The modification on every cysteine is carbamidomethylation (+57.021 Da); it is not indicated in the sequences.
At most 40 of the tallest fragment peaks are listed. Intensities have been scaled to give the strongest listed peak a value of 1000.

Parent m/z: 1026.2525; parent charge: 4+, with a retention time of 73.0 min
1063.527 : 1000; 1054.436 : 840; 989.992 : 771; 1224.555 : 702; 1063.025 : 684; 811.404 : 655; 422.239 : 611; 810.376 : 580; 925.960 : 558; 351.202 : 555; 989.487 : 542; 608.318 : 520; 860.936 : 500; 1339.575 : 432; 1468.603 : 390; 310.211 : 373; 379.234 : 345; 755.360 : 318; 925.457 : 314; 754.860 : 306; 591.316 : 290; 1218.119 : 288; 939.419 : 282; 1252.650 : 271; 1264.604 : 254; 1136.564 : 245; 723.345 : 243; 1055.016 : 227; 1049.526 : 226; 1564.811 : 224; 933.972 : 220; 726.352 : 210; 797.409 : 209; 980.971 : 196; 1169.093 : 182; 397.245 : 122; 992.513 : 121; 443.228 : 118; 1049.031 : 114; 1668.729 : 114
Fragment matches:
ion	m/z
int PIV	310.211
y3	351.202
int PIVS	397.245
y4	422.239
y5	608.318
y6	723.345
b12²⁺	726.352
b13²⁺	754.860
b13²⁺ M+1	755.360
y7	810.376
b14²⁺	811.404
b15²⁺	860.936
b16²⁺	925.457
b16²⁺ M+1	925.960
y8	939.419
b17-NH3²⁺	980.971
b17²⁺	989.487
b17²⁺ M+1	989.992
y9	1054.436
b18²⁺	1063.025
b18²⁺ M+1	1063.527
y11	1224.555
y12	1339.575
y15	1668.729
Rank 1: KFTAEEFNHYLAGLVEQFPIVSIEDGLDESDWAGFK
Est. probability: 0.99
PTMs: none
Elemental formula: C190H273N43O59
Theoretical neutral mass: 4100.9684 Da
Precursor error: +3.0 ppm
Explained intensity: 75%
Bonds covered: 17 of 35
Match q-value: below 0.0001
Protein's organism: Aliivibrio salmonicida
Neutral mass: 4100.981 Da

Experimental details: The material is from Aliivibrio salmonicida LFI1238. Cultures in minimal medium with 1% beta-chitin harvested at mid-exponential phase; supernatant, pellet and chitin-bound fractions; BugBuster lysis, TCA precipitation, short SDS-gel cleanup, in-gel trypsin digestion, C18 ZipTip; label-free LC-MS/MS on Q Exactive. Proteins were digested with trypsin. Mass spectrometer Q Exactive, fragmentation HCD.